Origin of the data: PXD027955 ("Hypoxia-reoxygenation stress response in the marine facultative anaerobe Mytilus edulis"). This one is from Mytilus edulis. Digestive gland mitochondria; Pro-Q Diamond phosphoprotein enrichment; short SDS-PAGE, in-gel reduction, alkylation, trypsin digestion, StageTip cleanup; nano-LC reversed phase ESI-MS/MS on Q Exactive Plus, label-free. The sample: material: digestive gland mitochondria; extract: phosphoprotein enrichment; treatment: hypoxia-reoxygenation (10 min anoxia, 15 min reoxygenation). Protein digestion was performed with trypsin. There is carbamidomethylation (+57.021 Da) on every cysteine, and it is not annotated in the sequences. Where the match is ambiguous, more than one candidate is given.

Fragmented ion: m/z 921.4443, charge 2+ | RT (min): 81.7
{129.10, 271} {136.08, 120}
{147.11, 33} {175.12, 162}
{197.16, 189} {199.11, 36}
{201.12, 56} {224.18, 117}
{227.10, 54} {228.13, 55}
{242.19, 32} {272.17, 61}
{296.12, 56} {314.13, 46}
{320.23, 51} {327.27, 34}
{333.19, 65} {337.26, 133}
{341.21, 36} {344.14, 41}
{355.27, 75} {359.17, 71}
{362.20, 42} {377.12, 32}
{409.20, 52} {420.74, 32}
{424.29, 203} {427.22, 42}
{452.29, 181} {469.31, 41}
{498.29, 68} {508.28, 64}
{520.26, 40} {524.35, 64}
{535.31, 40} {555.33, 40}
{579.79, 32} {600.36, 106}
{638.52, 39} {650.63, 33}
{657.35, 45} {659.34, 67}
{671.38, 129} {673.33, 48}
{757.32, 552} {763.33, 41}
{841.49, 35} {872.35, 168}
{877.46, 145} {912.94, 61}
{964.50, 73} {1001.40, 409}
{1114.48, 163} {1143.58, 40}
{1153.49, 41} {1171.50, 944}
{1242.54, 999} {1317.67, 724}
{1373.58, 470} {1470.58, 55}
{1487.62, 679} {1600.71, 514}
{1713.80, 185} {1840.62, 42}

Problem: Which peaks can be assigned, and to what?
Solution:
175.12	y1 +R
333.19	y3 +SA
757.32	y6 +CYT
872.35	y7 +D
1001.40	y8 +E
1114.48	y9 +I
1171.50	y10 +G
1242.54	y11 +A
1373.58	y12 +M
1487.62	y13 +N
1600.71	y14 +L
1713.80	y15 +L
242.19	b2 +KL
355.27	b3 +L
469.31	b4 +N
600.36	b5 +M
671.38	b6 +A
841.49	b8 +GI
1153.49	y10-H2O
1470.58	y13-NH3
224.18	b2-H2O
337.26	b3-H2O
452.29	b4-NH3
327.27	a3
912.94	precursor-NH3 2+
228.13	int LN
341.21	int LLN
359.17	int LNM
136.08	Imm-Y

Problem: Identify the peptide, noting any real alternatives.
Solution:
  KLLNMAGIEDCYTSAR, 99%

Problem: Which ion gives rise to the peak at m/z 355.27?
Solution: The peak at m/z 355.27 comes from b3, that is, the first 3 residues (KLL), charge 1+.

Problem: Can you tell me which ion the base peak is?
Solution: The identity of the m/z 1242.54 peak is y11: the last 11 residues (AGIEDCYTSAR), charge 1+.

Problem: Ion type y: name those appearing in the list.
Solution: y1, y3, y6, y7, y8, y9, y10, y11, y12, y13, y14 and y15.